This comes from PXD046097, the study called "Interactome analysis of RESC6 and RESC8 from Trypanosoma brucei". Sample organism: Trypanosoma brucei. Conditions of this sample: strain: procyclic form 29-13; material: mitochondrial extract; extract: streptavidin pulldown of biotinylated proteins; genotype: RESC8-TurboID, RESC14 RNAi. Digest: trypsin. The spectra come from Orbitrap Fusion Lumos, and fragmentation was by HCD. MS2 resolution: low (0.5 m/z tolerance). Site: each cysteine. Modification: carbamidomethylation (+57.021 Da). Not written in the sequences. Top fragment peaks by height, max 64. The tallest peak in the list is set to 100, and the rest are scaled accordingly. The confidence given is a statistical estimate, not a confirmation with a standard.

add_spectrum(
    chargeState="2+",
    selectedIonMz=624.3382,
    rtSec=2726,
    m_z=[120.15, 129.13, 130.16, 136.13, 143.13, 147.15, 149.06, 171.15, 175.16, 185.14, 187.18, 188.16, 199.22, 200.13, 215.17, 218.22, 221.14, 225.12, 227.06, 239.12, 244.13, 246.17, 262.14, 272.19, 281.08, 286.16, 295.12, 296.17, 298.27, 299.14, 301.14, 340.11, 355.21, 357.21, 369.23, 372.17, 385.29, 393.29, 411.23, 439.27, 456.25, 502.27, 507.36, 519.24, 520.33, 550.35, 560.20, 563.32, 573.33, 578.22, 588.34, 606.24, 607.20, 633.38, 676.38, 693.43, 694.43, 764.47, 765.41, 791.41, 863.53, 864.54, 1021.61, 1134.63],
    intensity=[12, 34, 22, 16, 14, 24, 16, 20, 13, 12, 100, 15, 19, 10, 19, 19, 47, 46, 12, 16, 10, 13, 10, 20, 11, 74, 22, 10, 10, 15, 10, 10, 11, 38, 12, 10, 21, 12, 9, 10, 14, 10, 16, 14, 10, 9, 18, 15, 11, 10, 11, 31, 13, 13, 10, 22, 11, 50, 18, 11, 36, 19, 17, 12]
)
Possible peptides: {"LGDVVAGENFVK": "99%"}
PTMs: none
Theoretical neutral mass: 1246.6558 Da
Mass error: +4.9 ppm
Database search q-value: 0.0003
From protein: Uncharacterized protein (Tb03.27C5.280, Q57ZM3)
Explained peaks: 147.15 -> y1, 246.17 -> y2, 393.29 -> y3, 507.36 -> y4, 693.43 -> y6, 764.47 -> y7, 863.53 -> y8, 1134.63 -> y11, 171.15 -> b2, 286.16 -> b3, 385.29 -> b4, 129.13 -> y1-H2O, 676.38 -> y6-NH3, 143.13 -> a2, 357.21 -> a4, 456.25 -> a5, 120.15 -> immonium F, 694.43 -> y6 isotope, 765.41 -> y7 isotope, 864.54 -> y8 isotope